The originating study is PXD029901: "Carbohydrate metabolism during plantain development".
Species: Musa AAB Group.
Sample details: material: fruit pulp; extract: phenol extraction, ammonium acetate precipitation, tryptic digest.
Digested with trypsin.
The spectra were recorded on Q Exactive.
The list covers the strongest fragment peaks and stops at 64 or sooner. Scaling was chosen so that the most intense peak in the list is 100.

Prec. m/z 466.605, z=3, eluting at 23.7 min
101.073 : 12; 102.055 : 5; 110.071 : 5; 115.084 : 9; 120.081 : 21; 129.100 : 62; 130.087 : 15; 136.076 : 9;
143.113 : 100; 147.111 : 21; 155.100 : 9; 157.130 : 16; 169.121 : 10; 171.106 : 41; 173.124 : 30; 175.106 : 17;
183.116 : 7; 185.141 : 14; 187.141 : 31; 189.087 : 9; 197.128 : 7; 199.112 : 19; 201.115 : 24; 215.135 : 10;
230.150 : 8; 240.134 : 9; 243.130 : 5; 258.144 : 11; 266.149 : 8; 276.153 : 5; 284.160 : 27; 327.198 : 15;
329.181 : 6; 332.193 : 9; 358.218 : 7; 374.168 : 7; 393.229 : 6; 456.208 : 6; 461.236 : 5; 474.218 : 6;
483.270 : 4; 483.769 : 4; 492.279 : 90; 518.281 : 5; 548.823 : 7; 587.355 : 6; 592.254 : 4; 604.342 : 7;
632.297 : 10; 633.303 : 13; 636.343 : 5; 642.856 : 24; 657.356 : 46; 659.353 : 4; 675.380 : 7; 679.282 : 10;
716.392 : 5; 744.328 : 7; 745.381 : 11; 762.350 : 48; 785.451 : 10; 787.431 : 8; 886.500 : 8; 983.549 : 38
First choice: ISTIPTKPVEGQK
Probability correct: 99%
Mods: none | Calculated monoisotopic mass: 1396.7926 Da | Bond coverage: 9 of 12 | Precursor neutral mass: 1396.793 Da
What each peak is: 102.055 -> imm(E), 130.087 -> y1-NH3+, 147.111 -> y1+, 183.116 -> b2-H2O+, 258.144 -> y2-NH3+, 284.160 -> b3-H2O+, 329.181 -> y6++, 332.193 -> y3+, 393.229 -> y7++, 461.236 -> y4+, 483.270 -> y9-H2O++, 483.769 -> y9-NH3++, 492.279 -> y9++, 548.823 -> y10++, 642.856 -> y12++, 657.356 -> y6+, 785.451 -> y7+, 886.500 -> y8+, 983.549 -> y9+